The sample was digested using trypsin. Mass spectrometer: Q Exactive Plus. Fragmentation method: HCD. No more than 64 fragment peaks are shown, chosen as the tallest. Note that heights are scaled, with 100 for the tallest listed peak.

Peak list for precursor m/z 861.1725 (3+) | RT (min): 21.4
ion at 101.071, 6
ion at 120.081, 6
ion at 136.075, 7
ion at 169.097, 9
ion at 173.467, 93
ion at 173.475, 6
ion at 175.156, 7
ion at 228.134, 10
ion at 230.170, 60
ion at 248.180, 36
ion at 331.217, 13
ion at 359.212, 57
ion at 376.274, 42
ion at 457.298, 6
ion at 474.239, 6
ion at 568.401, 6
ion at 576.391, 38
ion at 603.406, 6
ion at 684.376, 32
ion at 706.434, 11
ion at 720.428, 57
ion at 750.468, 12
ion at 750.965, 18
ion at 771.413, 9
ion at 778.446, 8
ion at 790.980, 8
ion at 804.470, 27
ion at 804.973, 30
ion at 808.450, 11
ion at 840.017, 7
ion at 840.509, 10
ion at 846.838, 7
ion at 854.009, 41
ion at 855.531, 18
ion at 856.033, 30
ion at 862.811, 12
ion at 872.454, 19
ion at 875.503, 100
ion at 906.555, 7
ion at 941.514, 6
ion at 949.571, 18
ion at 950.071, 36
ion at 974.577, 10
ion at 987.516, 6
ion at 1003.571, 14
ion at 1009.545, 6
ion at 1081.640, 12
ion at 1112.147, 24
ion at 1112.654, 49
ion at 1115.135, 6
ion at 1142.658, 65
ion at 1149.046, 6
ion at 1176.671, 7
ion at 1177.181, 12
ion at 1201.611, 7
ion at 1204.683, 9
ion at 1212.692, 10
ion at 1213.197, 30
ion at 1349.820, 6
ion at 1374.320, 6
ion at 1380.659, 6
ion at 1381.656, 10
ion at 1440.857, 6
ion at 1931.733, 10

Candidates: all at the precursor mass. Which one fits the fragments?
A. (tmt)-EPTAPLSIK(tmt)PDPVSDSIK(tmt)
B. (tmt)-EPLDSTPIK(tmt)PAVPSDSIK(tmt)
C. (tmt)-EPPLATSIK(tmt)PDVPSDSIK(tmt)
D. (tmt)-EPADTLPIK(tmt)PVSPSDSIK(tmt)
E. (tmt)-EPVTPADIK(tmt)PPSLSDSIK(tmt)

B = (tmt)-EPLDSTPIK(tmt)PAVPSDSIK(tmt). Ion types: b and y; matched: 8 for A, 18 for B, 10 for C, 8 for D and 6 for E.

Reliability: 0.99
Fragment matches: 169.097 is int(PA), 230.170 is tag ion, 331.217 is a(1), 359.212 is b(1), 376.274 is y(1), 568.401 is int(PIK(tmt)), 576.391 is y(3), 684.376 is b(4), 720.428 is b(9)++, 750.468 is y(10)++, 750.965 is y(10)++ M+1, 771.413 is b(5), 778.446 is y(5), 804.470 is b(11)++, 804.973 is b(11)++ M+1, 854.009 is b(12)++, 855.531 is y(12)++, 856.033 is y(12)++ M+1, 872.454 is b(6), 875.503 is y(6), 949.571 is y(14)++, 950.071 is y(14)++ M+1, 974.577 is y(7), 1003.571 is b(15)++, 1112.147 is y(17)++, 1112.654 is y(17)++ M+1, 1142.658 is y(9)